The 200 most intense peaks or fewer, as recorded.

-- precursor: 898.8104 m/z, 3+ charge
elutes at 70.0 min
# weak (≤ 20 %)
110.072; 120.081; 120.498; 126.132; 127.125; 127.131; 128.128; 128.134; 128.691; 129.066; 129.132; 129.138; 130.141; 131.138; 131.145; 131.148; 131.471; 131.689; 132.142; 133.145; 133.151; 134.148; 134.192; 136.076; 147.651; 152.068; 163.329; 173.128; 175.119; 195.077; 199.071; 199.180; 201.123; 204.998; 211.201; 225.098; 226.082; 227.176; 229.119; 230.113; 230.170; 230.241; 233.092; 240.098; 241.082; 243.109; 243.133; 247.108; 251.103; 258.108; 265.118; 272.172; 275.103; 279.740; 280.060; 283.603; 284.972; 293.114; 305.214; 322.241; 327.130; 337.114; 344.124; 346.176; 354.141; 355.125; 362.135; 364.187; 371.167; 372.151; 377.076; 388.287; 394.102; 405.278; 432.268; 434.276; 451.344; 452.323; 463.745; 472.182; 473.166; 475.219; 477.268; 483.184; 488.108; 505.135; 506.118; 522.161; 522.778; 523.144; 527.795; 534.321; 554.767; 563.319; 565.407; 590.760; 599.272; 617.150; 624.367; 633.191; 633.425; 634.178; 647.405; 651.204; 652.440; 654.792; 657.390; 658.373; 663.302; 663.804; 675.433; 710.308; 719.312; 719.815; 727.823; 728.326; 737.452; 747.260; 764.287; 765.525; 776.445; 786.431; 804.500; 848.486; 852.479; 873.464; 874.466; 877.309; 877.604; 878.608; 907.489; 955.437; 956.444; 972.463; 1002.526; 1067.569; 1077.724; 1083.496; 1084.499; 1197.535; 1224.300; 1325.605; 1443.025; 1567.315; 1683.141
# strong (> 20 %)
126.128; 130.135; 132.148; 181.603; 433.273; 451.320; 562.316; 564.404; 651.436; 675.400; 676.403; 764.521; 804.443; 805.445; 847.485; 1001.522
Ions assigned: 451.320 y1 +K(tmtpro), 564.404 y2 +I, 651.436 y3 +S, 764.521 y4 +L, 877.604 y5 +L, 1077.724 y7 +SL, 433.273 b1 +(tmtpro)-Q, 562.316 b2 +E, 675.400 b3 +I, 804.443 b4 +E, 955.437 b5 +C(triox), 1083.496 b6 +Q, 1197.535 b7 +N, 1325.605 b8 +Q, 633.425 y3-18, 657.390 b3-18, 658.373 b3-17, 786.431 b4-18, 405.278 a1, 534.321 a2, 647.405 a3, 776.445 a4, 173.128 internal SL-28, 199.180 internal LL-28, 201.123 internal SL, 227.176 internal LL, 230.113 internal QE-28, 233.092 internal YS-18, 240.098 internal QE-18, 243.109 internal QN, 243.133 internal EI, 251.103 internal YS, 258.108 internal QE, 265.118 internal EY-28, 275.103 internal EY-18, 280.060 internal C(triox)Q, 293.114 internal EY, 346.176 internal YSL-18, 354.141 internal NQE-18, 364.187 internal YSL, 371.167 internal QNQ, 372.151 internal NQE, 394.102 internal C(triox)QN, 477.268 internal YSLL, 522.161 internal C(triox)QNQ, 523.144 internal EC(triox)QN, 136.076 Y immonium, 305.214 tag ion, 126.128 reporter, 126.132 reporter, 127.125 reporter, 127.131 reporter, 128.128 reporter, 128.134 reporter, 129.132 reporter, 129.138 reporter, 130.135 reporter, 130.141 reporter, 131.138 reporter, 131.145 reporter, 131.148 reporter, 132.142 reporter, 132.148 reporter, 133.145 reporter, 133.151 reporter, 134.148 reporter, 434.276 b1 iso1, 452.323 y1 iso1, 563.319 b2 iso1, 565.407 y2 iso1, 652.440 y3 iso1, 676.403 b3 iso1, 765.525 y4 iso1, 805.445 b4 iso1, 878.608 y5 iso1, 956.444 b5 iso1, 1084.499 b6 iso1
Suggested sequence: (tmtpro)-QEIEC(triox)QNQEYSLLLSIK(tmtpro)
Probability: 90%
Theoretical neutral mass: 2693.4079 Da
Mass error: +0.5 ppm
Share of listed intensity explained: 73%
Backbone bonds with an ion: 14 of 16
Protein's organism: Homo sapiens
Observed mass: 2693.409 Da
Order taken from the database: E9-Y10, S11-L12

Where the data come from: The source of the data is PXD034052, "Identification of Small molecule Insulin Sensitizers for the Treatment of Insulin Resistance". Sample organism: Mus musculus. Recorded for this sample: multiplex: pooled TMTpro-16plex channels of mixed experimental conditions. Enzyme used for proteolysis: trypsin. The spectra come from Orbitrap Eclipse, and fragmentation was by HCD.